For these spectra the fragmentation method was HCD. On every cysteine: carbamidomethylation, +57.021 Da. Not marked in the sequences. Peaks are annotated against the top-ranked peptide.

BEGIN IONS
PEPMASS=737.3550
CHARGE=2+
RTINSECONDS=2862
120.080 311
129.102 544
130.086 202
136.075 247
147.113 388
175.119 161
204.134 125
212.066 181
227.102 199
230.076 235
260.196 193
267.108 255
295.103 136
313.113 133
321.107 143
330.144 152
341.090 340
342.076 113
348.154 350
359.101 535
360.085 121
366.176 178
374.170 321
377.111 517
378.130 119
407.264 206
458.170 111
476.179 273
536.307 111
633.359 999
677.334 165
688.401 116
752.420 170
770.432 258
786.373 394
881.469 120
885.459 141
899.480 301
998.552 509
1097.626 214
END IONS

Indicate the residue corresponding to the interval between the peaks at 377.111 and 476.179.
The spacing of 99.068 matches valine (V), whose residue mass is 99.068.

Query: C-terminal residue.
K, that is, lysine.

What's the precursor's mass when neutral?
That works out to 1472.695 Da: (m/z − 1.00728) × 2.

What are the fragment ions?
- immonium F, 120.08
- y1-H2O, 129.10
- y1-NH3, 130.09
- y1, 147.11
- int. PE, 227.10
- y2, 260.20
- int. EH, 267.11
- b3-H2O, 359.10
- b3-NH3, 360.09
- int. VEH, 366.18
- int. PEF, 374.17
- b3, 377.11
- y3, 407.26
- b4-H2O, 458.17
- b4, 476.18
- y4, 536.31
- y5, 633.36

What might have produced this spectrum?
1. [Carbamyl]-N[Deamidated]SMVVEHPEFLK	confident, 99%

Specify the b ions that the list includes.
b3 and b4.

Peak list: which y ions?
y1, y2, y3, y4 and y5.

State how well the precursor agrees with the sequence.
Against the calculated m/z of 737.3558, the error is -1.0 ppm.

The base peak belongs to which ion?
m/z 633.359 = y5; the last 5 residues (PEFLK), charge 1+.